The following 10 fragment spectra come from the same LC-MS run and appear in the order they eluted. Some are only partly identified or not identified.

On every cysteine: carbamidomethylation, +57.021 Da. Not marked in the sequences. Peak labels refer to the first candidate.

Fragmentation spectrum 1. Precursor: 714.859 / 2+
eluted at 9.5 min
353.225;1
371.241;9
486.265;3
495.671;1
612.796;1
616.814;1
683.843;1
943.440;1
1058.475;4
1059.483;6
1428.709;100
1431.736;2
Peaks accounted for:
- y3 +PVR, 371.241
- y4 +D, 486.265
- b8, 943.440
- b9 +D, 1058.475
- precursor, 1428.709
Candidate peptides:
  KEPTDRTDDPVR, possible, 60%

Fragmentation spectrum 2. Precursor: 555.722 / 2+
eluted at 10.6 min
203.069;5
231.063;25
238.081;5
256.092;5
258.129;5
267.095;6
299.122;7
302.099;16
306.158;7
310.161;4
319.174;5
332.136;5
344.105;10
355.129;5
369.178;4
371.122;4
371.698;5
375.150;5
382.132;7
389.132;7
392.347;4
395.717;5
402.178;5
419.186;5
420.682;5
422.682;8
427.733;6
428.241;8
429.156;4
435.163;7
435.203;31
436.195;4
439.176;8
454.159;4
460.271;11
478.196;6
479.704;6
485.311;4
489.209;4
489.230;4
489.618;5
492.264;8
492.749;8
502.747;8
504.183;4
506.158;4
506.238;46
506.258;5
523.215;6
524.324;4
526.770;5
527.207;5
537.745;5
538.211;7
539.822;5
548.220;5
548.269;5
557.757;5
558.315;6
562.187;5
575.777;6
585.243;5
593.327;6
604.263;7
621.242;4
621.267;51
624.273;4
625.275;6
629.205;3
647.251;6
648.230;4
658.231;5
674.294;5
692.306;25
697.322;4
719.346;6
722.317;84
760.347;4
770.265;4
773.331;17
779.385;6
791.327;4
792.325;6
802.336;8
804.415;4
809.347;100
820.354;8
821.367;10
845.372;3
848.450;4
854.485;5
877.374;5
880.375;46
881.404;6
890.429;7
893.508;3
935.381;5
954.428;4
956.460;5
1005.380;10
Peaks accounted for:
- y2 +MR, 306.158
- y3 +E, 435.203
- y4 +A, 506.238
- y5 +D, 621.267
- y6 +T, 722.317
- y7 +S, 809.347
- y8 +A, 880.375
- b2 +DD, 231.063
- b3 +A, 302.099
- b4 +S, 389.132
- y4-NH3, 489.209
- y7-H2O, 791.327
- y7-NH3, 792.325
- b4-H2O, 371.122
- b7-H2O, 658.231
- a2, 203.069
- internal DAST, 375.150
Candidate peptides:
  DDASTDAEMR, confident, 99%
Monoisotopic mass: 1109.4295 Da
Bond coverage: 7 of 9
Species: Brucella abortus

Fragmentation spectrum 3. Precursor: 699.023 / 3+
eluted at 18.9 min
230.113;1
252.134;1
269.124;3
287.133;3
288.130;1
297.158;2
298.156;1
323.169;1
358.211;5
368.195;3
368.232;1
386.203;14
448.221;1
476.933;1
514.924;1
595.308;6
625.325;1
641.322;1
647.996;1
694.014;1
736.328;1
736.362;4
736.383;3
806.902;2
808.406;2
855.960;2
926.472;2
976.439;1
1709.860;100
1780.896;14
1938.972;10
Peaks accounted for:
- y4, 448.221
- y10, 976.439
- y17++, 806.902
- y18 +P, 1709.860
- y19 +A, 1780.896
- y20++ +A, 926.472
- y21 +S, 1938.972
- b5, 386.203
- b8 +PAA, 625.325
- b4-H2O, 297.158
- b5-H2O, 368.195
- a5, 358.211
- internal SAA, 230.113
Candidate peptides:
  GVSAAPAAPVAARPASSADDASR, probable, 90%
Monoisotopic mass: 2094.0454 Da
Bond coverage: 8 of 22
Species: Brucella abortus

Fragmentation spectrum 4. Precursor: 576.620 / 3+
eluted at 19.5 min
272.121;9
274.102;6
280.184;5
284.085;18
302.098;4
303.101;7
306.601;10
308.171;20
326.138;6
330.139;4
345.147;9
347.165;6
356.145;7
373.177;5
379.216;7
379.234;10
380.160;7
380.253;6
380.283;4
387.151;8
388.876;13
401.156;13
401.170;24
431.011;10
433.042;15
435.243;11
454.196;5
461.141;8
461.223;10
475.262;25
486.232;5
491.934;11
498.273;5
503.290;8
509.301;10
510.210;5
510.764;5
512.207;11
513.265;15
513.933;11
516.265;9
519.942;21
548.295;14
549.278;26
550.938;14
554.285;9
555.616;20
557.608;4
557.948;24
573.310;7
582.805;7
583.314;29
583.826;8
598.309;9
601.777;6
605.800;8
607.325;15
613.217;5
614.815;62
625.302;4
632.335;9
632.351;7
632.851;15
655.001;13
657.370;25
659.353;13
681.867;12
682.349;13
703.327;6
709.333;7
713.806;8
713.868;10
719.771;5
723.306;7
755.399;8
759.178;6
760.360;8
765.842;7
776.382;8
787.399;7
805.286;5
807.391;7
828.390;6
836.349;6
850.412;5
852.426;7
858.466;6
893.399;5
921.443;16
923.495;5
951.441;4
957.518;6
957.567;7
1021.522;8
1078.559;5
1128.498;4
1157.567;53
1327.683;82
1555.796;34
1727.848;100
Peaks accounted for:
- y3 +GDR, 347.165
- y4 +K, 475.262
- y7 +EVM[Oxidation], 850.412
- y8 +A, 921.443
- y8++, 461.223
- y9++ +V, 510.764
- y10 +H, 1157.567
- y11++ +A, 614.815
- y12 +V, 1327.683
- y13++ +V, 713.868
- y14 +E, 1555.796
- y15+++ +D, 557.608
- b3 +GDE, 302.098
- b4 +V, 401.170
- b8, 807.391
- y3-NH3, 330.139
- y6-CH4SO, 657.370
- y11-CH4SO++, 582.805
- y11-H2O++, 605.800
- b3-H2O, 284.085
- b13-H2O++, 682.349
- a3, 274.102
- internal VAH, 308.171
Candidate peptides:
  GDEVVAHVAEVM[Oxidation]KGDR, confident, 99%
Monoisotopic mass: 1726.8308 Da
Bond coverage: 11 of 15
Species: Brucella abortus

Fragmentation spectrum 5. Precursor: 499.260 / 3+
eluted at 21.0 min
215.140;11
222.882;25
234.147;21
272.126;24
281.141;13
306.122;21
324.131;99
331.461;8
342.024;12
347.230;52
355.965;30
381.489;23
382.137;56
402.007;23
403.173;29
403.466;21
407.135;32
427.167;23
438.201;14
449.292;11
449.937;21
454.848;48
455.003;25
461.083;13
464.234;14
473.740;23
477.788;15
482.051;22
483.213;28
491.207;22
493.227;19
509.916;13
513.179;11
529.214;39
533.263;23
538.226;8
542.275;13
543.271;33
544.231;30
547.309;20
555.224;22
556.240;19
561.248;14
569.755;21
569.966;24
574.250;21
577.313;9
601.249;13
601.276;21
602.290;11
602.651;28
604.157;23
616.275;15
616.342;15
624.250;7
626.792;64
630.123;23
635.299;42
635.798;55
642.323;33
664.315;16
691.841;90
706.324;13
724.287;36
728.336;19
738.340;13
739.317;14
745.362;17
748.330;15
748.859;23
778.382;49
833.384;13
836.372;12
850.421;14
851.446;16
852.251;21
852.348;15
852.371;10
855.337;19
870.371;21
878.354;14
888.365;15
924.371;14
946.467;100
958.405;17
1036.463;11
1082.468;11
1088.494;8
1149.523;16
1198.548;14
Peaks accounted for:
- y2 +SK, 234.147
- y3 +L, 347.230
- y5 +EA, 547.309
- y7 +CA, 778.382
- y9 +PA, 946.467
- y9++, 473.740
- y10++ +H, 542.275
- y11 +D, 1198.548
- y12++ +A, 635.299
- y13++ +L, 691.841
- b11, 1149.523
- y10-H2O++, 533.263
- y12-NH3++, 626.792
- internal AEA, 272.126
- internal ADH, 324.131
- y12++ M+1, 635.798
Candidate peptides:
  LLADHPACAEALSK, confident, 99%
Monoisotopic mass: 1494.7501 Da
Bond coverage: 9 of 13
Species: Brucella abortus

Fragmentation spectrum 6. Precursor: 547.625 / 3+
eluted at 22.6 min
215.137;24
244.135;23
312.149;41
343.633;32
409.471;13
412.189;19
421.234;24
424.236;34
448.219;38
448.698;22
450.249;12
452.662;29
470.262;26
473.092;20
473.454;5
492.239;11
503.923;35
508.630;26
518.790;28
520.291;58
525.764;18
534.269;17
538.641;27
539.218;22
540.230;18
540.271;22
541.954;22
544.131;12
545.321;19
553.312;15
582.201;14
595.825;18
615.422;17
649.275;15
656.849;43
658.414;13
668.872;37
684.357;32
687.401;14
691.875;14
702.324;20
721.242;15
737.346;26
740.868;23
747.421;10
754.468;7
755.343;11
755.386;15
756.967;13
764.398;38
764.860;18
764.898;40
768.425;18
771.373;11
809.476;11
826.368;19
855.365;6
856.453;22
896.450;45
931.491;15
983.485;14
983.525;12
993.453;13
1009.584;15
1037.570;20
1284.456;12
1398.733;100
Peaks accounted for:
- y4, 545.321
- y5 +I, 658.414
- y8++ +GHS, 470.262
- y9++ +P, 518.790
- y12 +SM[Oxidation]K, 1398.733
- y13++ +E, 764.398
- b9++, 492.239
- y13-H2O++, 755.386
- b3-H2O, 312.149
- b10-NH3++, 540.271
- a2, 215.137
- precursor-NH3+++, 541.954
- y13++ M+1, 764.898
Candidate peptides:
  IESM[Oxidation]KPGHSIIWAR, probable, 90%
Monoisotopic mass: 1639.8504 Da
Bond coverage: 6 of 13
Species: Brucella abortus

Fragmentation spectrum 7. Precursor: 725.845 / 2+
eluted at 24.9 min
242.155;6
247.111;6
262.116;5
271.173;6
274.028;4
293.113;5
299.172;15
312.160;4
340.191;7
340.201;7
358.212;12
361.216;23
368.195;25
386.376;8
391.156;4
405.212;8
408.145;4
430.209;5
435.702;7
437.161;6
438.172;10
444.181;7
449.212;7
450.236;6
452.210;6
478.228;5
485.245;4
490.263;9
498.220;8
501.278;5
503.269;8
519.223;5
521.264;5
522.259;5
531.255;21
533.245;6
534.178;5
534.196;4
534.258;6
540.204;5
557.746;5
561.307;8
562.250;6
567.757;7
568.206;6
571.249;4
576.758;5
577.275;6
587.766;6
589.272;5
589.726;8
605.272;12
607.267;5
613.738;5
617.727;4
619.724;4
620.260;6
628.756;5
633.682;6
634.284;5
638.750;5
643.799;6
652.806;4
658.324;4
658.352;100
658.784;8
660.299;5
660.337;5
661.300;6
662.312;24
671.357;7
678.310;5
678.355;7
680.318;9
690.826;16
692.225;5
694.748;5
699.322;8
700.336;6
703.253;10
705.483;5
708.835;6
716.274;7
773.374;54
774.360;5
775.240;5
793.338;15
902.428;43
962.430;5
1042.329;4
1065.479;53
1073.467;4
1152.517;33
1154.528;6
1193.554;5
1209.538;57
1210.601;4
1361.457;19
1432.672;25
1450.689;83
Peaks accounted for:
- y3 +VSR, 361.216
- y4 +E, 490.263
- y5 +A, 561.307
- y6 +P, 658.352
- y7 +D, 773.374
- y8 +E, 902.428
- y9 +Y, 1065.479
- y9++, 533.245
- y10 +S, 1152.517
- y10++, 576.758
- y11 +G, 1209.538
- y11++, 605.272
- b3 +AGI, 242.155
- b4 +G, 299.172
- b7 +SYE, 678.310
- b8 +D, 793.338
- y10-H2O++, 567.757
- y12-H2O++, 652.806
- b5-H2O, 368.195
- b6-H2O, 531.255
- b7-H2O, 660.299
- precursor, 1450.689
- internal YE, 293.113
Candidate peptides:
  AGIGSYEDPAEVSR, confident, 99%
Monoisotopic mass: 1449.6736 Da
Bond coverage: 9 of 13
Species: Brucella abortus

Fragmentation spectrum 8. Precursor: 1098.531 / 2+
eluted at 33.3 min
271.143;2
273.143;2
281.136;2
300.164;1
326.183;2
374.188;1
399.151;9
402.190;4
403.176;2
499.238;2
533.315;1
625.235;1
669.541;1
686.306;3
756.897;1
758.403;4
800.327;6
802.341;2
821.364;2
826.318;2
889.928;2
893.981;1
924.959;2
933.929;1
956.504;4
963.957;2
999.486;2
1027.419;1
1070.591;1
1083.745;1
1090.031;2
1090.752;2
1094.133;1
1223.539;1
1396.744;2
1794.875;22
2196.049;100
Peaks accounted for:
- y7, 758.403
- y9 +PT, 956.504
- y13, 1396.744
- y17, 1794.875
- b3 +AQA, 271.143
- b5 +MP, 499.238
- b8 +GED, 800.327
- b12-NH3, 1223.539
- precursor-NH3++, 1090.031
- precursor, 2196.049
- internal PGED, 399.151
Candidate peptides:
  AQAMPGEDPETLPTPQSVAEK, probable, 90%
Monoisotopic mass: 2195.0416 Da
Bond coverage: 6 of 20
Species: Brucella abortus

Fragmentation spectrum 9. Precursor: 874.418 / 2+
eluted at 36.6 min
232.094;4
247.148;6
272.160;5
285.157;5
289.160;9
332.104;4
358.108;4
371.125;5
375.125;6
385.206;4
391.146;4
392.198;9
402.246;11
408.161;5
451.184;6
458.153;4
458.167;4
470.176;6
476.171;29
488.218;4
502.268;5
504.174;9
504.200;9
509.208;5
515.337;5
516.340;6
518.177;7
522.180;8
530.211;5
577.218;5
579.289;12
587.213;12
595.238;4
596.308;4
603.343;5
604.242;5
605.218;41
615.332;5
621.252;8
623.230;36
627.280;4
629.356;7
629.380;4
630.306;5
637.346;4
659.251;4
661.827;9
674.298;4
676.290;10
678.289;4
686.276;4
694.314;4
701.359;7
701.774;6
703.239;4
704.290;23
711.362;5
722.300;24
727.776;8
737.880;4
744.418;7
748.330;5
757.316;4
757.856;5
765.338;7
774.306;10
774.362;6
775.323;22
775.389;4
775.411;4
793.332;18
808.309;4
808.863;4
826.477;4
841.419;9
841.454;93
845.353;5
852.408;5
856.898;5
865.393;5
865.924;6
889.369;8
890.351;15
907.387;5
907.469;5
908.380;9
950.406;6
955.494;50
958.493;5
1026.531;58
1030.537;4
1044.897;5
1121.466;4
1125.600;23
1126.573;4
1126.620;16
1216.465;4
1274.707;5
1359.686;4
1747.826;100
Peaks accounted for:
- y2 +NR, 289.160
- y3 +I, 402.246
- y4 +L, 515.337
- y5 +N, 629.380
- y7 +PD, 841.454
- y8 +N, 955.494
- y9 +A, 1026.531
- y10 +V, 1125.600
- y12 +SF, 1359.686
- b3 +TDD, 332.104
- b5 +GS, 476.171
- b6 +F, 623.230
- b7 +V, 722.300
- b8 +A, 793.332
- b9 +N, 907.387
- y14-NH3++, 757.856
- b4-H2O, 371.125
- b5-H2O, 458.153
- b6-H2O, 605.218
- b7-H2O, 704.290
- b8-H2O, 775.323
- b9-H2O, 889.369
- b9-NH3, 890.351
- b12-NH3, 1216.465
- a6, 595.238
- a8, 765.338
- precursor, 1747.826
- internal VAN, 285.157
Candidate peptides:
  TDDGSFVANPDNLINR, confident, 99%
Monoisotopic mass: 1746.8173 Da
Bond coverage: 11 of 15
Species: Brucella abortus

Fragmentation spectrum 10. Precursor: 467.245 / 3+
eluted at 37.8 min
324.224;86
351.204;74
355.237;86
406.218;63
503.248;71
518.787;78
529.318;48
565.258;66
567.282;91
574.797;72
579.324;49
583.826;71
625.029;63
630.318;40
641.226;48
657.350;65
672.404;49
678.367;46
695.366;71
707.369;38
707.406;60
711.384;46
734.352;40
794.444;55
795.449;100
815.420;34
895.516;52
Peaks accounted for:
- y3 +FGK, 351.204
- y5 +ES, 567.282
- y6 +K, 695.366
- y7 +V, 794.444
- y9++ +EI, 518.787
- y10-NH3++, 574.797
- b7-H2O, 815.420
Candidate peptides:
  SFEEIVKESFGK, probable, 90%
Monoisotopic mass: 1398.7031 Da
Bond coverage: 5 of 11
Species: Brucella abortus

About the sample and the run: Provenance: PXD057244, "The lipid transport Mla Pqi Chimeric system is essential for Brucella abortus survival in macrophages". Source species: Brucella abortus. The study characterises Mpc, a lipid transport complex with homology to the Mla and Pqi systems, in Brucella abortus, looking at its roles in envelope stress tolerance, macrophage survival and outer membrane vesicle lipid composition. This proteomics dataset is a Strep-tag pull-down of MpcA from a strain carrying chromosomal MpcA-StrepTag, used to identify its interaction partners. Cells lysed with DDM buffer and sonicated; avidin blocking; MpcA-StrepTag affinity purification on MagStrep XT beads; FASP tryptic digestion; LC-MS/MS on a timsTOF Pro. Sample details: material: cell lysate; extract: Strep-tag affinity pull-down of MpcA (MagStrep XT beads). Proteins were subjected to digestion with trypsin. For these measurements the instrument was timsTOF Pro.